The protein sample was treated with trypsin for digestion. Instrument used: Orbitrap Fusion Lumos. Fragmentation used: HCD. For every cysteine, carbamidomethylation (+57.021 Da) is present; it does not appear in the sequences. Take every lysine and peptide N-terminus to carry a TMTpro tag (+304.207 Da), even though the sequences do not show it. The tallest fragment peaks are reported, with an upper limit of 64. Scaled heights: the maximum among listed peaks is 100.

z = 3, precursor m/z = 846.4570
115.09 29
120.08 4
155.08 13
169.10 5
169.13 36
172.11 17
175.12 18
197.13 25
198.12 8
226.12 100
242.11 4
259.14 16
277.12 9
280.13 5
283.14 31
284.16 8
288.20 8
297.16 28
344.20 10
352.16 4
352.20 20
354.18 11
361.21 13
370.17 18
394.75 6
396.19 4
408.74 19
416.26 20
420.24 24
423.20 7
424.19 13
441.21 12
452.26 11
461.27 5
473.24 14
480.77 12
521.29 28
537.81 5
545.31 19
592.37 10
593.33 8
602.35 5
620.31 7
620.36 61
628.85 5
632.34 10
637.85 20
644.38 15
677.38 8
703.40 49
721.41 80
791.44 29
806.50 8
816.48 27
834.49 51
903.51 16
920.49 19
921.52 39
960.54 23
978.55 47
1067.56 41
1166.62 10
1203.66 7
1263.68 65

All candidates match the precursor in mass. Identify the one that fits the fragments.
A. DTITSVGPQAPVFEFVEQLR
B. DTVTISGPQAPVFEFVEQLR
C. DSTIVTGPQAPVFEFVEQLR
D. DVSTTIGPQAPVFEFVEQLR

Option: B; peptide: DTVTISGPQAPVFEFVEQLR.

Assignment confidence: 0.99
Marked peaks: 120.08 immonium F | 155.08 GP internal | 169.10 AP internal | 169.13 PV-28 internal | 175.12 y1 | 197.13 PV internal | 198.12 PQ-28 internal | 226.12 PQ internal | 242.11 SGP internal | 277.12 FE internal | 283.14 GPQ internal | 288.20 y2 | 297.16 PQA internal | 344.20 PVF internal | 354.18 GPQA internal | 370.17 SGPQ internal | 416.26 y3 | 420.24 b1 | 424.19 FEF internal | 473.24 PVFE internal | 521.29 b2 | 545.31 y4 | 592.37 a3 | 602.35 b3-18 | 620.31 PVFEF internal | 620.36 b3 | 632.34 y10^2 | 644.38 y5 | 703.40 b4-18 | 721.41 b4 | 791.44 y6 | 806.50 a5 | 816.48 b5-18 | 834.49 b5 | 903.51 b6-18 | 920.49 y7 | 921.52 b6 | 960.54 b7-18 | 978.55 b7 | 1067.56 y8 | 1166.62 y9 | 1203.66 b9 | 1263.68 y10